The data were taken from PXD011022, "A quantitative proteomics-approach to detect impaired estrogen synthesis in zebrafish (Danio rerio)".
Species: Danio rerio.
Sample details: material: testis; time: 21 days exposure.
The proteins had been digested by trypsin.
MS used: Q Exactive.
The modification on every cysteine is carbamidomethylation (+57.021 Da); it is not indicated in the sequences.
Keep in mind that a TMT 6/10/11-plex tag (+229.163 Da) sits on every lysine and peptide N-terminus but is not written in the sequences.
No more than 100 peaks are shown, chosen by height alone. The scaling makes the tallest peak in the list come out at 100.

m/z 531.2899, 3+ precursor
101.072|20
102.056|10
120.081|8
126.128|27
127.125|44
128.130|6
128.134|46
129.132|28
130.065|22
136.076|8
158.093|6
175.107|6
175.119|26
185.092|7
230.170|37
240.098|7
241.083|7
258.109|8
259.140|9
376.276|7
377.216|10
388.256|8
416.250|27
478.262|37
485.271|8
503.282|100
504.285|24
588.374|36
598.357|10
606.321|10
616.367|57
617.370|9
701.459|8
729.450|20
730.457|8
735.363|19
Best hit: WSLLQEQTTTR (very high)
Error: -5.6 ppm
Intensity explained: 91%
Backbone bonds with an ion: 9 of 10
Explained peaks:
  175.119 y1
  377.216 y3
  478.262 y4
  606.321 y5
  735.363 y6
  416.250 b1
  503.282 b2
  616.367 b3
  729.450 b4
  158.093 y1-17
  259.140 y2-17
  485.271 b2-18
  598.357 b3-18
  388.256 a1
  588.374 a3
  701.459 a4
  240.098 int QE-18
  258.109 int QE
  101.072 immonium Q
  102.056 immonium E
  230.170 intact tag
  126.128 reporter ion
  127.125 reporter ion
  128.130 reporter ion
  128.134 reporter ion
  129.132 reporter ion
  504.285 b2 M+1
  617.370 b3 M+1
  730.457 b4 M+1